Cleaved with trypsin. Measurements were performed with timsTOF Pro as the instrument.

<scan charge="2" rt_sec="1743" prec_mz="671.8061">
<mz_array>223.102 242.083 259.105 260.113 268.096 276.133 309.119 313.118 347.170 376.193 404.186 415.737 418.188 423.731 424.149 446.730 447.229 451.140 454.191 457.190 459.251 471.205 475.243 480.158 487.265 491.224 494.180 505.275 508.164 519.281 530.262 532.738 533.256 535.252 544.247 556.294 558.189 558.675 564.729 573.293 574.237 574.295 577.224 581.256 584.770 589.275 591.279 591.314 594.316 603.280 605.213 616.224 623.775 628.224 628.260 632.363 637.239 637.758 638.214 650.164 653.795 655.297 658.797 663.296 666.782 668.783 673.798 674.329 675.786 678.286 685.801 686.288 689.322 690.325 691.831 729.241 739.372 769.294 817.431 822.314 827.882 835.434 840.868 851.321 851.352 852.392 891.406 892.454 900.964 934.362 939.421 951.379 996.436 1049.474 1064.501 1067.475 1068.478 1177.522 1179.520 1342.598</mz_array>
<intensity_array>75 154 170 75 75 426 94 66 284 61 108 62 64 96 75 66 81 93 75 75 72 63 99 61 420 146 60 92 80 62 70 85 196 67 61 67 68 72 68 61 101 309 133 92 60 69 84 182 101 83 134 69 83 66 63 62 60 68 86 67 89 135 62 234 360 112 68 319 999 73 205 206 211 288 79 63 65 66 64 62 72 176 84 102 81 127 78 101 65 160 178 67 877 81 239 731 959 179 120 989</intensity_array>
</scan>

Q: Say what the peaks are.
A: y4 at 487.265, y5 at 574.295, y6 at 689.322, y7 at 852.392, y8 at 939.421, y9 at 996.436, y10 at 1067.475, b2 at 276.133, b3 at 347.170, b4 at 404.186, b5 at 491.224, y5-H2O at 556.294, y7-NH3²⁺ at 418.188, y10-H2O at 1049.474, y11-H2O at 1177.522, b2-NH3 at 259.105, precursor-NH3²⁺ at 663.296, precursor at 1342.598, y10 13C at 1068.478

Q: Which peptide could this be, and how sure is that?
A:
* FQAGSYDSPGWK (firm, 99%)

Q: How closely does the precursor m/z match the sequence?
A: Error -1.0 ppm vs. calculated m/z 671.8068.

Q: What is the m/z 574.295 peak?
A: Peak m/z 574.295 -> y5: the last 5 residues (SPGWK), charge 1+.

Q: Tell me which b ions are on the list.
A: b2, b3, b4 and b5.